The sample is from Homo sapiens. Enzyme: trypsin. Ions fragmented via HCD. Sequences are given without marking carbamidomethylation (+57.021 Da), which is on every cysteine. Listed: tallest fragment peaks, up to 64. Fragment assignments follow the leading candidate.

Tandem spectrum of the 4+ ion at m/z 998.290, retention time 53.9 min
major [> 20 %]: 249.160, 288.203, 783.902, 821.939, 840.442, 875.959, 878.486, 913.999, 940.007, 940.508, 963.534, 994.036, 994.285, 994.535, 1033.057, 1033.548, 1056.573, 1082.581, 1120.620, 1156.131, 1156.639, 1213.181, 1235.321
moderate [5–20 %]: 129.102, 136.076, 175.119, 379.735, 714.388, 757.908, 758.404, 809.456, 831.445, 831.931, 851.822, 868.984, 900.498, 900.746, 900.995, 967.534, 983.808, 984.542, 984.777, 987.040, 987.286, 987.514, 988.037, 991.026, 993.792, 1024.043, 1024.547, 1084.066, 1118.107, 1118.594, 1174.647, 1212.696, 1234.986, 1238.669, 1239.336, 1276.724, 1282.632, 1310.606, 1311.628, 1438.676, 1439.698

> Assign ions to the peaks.
136.076 imm(Y); 175.119 y1+; 249.160 a2+; 288.203 y2+; 379.735 y6++; 714.388 y12++; 757.908 y13++; 758.404 y13++ isotope; 783.902 b12++; 821.939 y14++; 831.445 b13-H2O++; 831.931 b13-NH3++; 840.442 b13++; 875.959 b14++; 878.486 y15++; 900.498 y30++++; 900.746 y30++++ isotope; 900.995 y30++++ 2nd isotope; 913.999 y16++; 940.007 b15++; 940.508 b15++ isotope; 963.534 y17++; 967.534 y8-NH3+; 993.792 p-H2O++++; 994.036 p-NH3++++; 994.285 p-NH3++++ isotope; 994.535 p-NH3++++ 2nd isotope; 1024.043 b16-H2O++; 1024.547 b16-NH3++; 1033.057 b16++; 1056.573 y18++; 1082.581 b17++; 1118.107 b18++; 1120.620 y19++; 1156.131 y20++; 1156.639 y20++ isotope; 1174.647 b19++; 1212.696 y21++; 1234.986 b31+++; 1235.321 b31+++ isotope; 1238.669 b20++; 1276.724 y22++; 1310.606 b10+; 1438.676 b11+

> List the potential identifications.
YIDENQDRYIKKLAKWVAIQSVSAWPEKRGEIR
Confidence: 0.99